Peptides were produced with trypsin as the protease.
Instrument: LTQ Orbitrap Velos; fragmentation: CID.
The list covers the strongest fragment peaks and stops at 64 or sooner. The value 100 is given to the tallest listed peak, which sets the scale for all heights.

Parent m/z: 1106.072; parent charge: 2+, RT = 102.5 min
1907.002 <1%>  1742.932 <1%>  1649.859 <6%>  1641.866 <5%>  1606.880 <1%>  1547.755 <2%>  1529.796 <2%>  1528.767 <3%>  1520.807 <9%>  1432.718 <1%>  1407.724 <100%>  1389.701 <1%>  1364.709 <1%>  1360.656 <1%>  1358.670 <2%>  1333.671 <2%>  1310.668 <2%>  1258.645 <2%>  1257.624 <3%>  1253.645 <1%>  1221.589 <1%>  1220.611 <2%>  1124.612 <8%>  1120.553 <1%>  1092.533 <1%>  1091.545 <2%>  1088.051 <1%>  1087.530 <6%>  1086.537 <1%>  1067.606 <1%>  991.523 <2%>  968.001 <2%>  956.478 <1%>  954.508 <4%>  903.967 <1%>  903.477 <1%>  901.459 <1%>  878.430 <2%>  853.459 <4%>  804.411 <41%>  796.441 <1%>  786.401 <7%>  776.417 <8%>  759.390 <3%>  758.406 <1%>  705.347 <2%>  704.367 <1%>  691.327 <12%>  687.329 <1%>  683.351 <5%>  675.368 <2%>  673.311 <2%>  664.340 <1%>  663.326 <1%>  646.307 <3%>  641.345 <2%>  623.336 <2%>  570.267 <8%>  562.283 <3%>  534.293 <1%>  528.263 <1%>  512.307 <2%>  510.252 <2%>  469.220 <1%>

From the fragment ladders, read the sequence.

The precursor ion (m/z 1106.072, charge 2+) has a neutral mass of 2210.129 Da.

From the C-terminus, the y series, with water plus one proton (19.018) as its origin:
y ion 469.220: +450.202 = an unassigned stretch
y ion 570.267: +101.047 = T
y ion 683.351: +113.084 = L/I
y ion 796.441: +113.090 = L/I
y ion 853.459: +57.018 = G
y ion 954.508: +101.049 = T
y ion 1067.606: +113.098 = L/I
y ion 1124.612: +57.006 = G
y ion 1253.645: +129.033 = maybe E
y ion 1310.668: +57.023 = G
y ion 1407.724: +97.056 = P
y ion 1520.807: +113.083 = L/I
y ion 1649.859: +129.052 = E
Remainder from the last y ion to MH+: 561.28 = an unassigned stretch

The b ladder begins at 1.007 (a proton) and is read from the N-terminus:
b ion 562.283: +561.276 = an unassigned stretch
b ion 691.327: +129.044 = E
b ion 804.411: +113.084 = L/I
b ion 901.459: +97.048 = P
b ion 1087.530: +186.071 = maybe W, or A + D, or E + G; order not shown
b ion 1257.624: +170.094 = maybe A + V, or G + L/I; order not shown
b ion 1358.670: +101.046 = T
b ion 1528.767: +170.097 = maybe A + V, or G + L/I; order not shown
b ion 1641.866: +113.099 = L/I
b ion 1742.932: +101.066 = T
Remaining mass between the last b ion and MH+ - H2O: 450.19 = an unassigned stretch

Sequence with mass gaps: (561.276 Da)ELPG(129.033 Da)GLTGLLT(450.202 Da). Read L as L or I.

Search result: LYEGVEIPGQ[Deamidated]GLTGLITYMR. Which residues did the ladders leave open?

561.276: LYEGV, 561.280 by calculation
129.033: Q[Deamidated], 129.043 by calculation
450.202: YMR, 450.205 by calculation
The whole peptide comes to 2210.129 Da, against 2210.129 measured.

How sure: confident
Peak annotations: 469.220: y3, 570.267: y4, 683.351: y5, 796.441: y6, 853.459: y7, 954.508: y8, 1067.606: y9, 1124.612: y10, 1253.645: y11, 1310.668: y12, 1407.724: y13, 704.367: y13++, 1520.807: y14, 1649.859: y15, 903.477: y17++, 968.001: y18++, 562.283: b5, 691.327: b6, 804.411: b7, 901.459: b8, 1087.530: b10, 1257.624: b12, 1358.670: b13, 1528.767: b15, 1641.866: b16, 1742.932: b17, 1389.701: y13-H2O, 673.311: b6-H2O, 786.401: b7-H2O, 534.293: a5, 776.417: a7